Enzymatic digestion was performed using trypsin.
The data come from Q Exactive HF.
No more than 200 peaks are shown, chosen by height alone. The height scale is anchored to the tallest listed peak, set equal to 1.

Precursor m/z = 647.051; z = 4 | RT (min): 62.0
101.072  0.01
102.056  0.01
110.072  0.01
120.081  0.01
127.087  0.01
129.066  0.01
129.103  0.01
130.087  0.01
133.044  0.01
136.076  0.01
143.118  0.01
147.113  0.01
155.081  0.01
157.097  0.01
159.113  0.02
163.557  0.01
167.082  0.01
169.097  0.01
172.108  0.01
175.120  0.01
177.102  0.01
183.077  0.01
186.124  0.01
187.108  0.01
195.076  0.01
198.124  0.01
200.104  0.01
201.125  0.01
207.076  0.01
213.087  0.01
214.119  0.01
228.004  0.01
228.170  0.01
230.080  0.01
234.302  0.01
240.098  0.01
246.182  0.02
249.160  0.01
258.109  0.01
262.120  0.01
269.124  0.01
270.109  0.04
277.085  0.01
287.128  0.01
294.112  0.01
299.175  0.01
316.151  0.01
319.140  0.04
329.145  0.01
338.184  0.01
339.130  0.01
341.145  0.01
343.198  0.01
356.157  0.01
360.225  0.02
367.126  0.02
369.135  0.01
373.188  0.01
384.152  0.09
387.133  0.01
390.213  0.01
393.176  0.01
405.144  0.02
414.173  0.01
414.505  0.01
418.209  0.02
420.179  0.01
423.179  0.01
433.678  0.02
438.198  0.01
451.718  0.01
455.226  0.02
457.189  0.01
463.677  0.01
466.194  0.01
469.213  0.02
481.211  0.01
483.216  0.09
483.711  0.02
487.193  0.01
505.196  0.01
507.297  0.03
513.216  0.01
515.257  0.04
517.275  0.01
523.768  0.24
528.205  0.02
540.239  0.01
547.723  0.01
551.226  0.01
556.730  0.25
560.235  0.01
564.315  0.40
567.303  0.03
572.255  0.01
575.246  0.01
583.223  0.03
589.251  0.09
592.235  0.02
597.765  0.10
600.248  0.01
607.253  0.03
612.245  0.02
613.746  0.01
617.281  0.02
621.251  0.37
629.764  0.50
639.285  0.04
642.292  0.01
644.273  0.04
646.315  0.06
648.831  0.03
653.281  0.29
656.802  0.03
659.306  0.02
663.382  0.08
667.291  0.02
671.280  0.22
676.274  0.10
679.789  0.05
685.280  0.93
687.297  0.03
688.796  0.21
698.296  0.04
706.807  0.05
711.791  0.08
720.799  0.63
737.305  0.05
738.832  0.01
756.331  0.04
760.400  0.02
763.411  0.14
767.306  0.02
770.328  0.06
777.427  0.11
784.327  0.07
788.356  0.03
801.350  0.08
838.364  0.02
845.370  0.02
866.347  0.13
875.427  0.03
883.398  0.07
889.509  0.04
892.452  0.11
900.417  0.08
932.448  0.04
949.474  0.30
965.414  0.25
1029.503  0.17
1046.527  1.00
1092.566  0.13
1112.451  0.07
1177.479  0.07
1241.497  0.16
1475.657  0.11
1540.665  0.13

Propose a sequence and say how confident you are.
SVEM(+15.99)HHEVM(+15.99)EQAVPGDNVGFNVK, 0.99

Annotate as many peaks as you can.
1046.53: y10, 685.28: b11^2, 720.80: b12^2, 564.32: y5, 621.25: b10^2, 949.47: y9, 965.41: b8, 556.73: b9^2, 523.77: y10^2, 1029.50: y10-NH3, 1241.50: b10, 866.35: b7, 892.45: y8, 1475.66: b13-CH4SO, 777.43: y7, 676.27: b11-H2O^2, 483.22: b8^2, 384.15: int. PGDN, 711.79: b12-H2O^2, 663.38: y6, 1112.45: b9, 770.33: b13^2, 737.31: b6, 932.45: y9-NH3, 515.26: y10-NH3^2, 270.11: int. PGD, 319.14: int. GFN, 875.43: y8-NH3, 507.30: y4, 612.25: b10-H2O^2, 433.68: b7^2, 418.21: int. NVGF, 360.23: y3, 838.36: b15-H2O^2, 159.11: a2, 405.14: int. M(+15.99)EQ, 760.40: y7-NH3, 246.18: y2, 600.25: b5, 414.51: b10^3, 343.20: y3-NH3, 540.24: int. PGDNVG, 187.11: b2, 457.19: b11^3, 572.26: a5, 147.11: y1, 547.72: b9-H2O^2, 200.10: int. QA, 316.15: b3, 277.09: int. EM(+15.99), 505.20: int. EVM(+15.99)E, 155.08: int. PG, 513.22: int. VEM(+15.99)H, 186.12: int. NV-CO, 387.13: int. M(+15.99)EQ-H2O, 129.10: y1-H2O, 262.12: int. FN, 258.11: int. EQ, 240.10: int. EQ-H2O, 329.15: int. EQA, 130.09: y1-NH3, 120.08: imm(F), 127.09: int. PG-CO, 230.08: int. DN, 228.17: y2-H2O, 110.07: imm(H), 157.10: int. VG, 101.07: imm(Q), 214.12: int. NV, 169.10: b2-H2O, 172.11: int. QA-CO, 102.06: imm(E)

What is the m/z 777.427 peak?
The ion observed at m/z 777.427 is y7. It represents the last 7 residues (NVGFNVK), charge 1+.

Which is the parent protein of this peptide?
Elongation factor 1-alpha (BN1205_013060, A0A0F7US18, Toxoplasma gondii), residues 277 to 299.

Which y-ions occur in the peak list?
y1, y2, y3, y4, y5, y6, y7, y8, y9 and y10.

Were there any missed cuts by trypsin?
It has none.